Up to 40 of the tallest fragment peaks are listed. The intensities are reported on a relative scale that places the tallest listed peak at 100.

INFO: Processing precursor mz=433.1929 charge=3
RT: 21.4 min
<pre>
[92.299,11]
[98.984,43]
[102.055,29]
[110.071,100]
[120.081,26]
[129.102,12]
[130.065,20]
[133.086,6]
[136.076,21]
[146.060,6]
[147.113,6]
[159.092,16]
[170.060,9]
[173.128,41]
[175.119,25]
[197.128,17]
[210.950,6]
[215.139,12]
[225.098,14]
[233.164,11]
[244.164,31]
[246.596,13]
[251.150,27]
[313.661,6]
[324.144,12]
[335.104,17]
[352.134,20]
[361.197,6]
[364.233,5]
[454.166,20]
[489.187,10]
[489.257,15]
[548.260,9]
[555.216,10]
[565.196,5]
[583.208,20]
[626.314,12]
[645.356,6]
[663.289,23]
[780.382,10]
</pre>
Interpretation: HSDNELLHWM(+15.99) (leaning); HSDNELLHW(+15.99)M (doubtful)
Peaks accounted for, taking the likeliest candidate: y2 = 352.134; y3 = 489.187; b2 = 225.098; b4 = 454.166; b5 = 583.208; b5-18 = 565.196; a5 = 555.216; internal LLH = 364.233; immonium E = 102.055; immonium H = 110.071; immonium W = 159.092

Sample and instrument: The protein sample was treated with trypsin for digestion. The spectra were recorded with HCD fragmentation.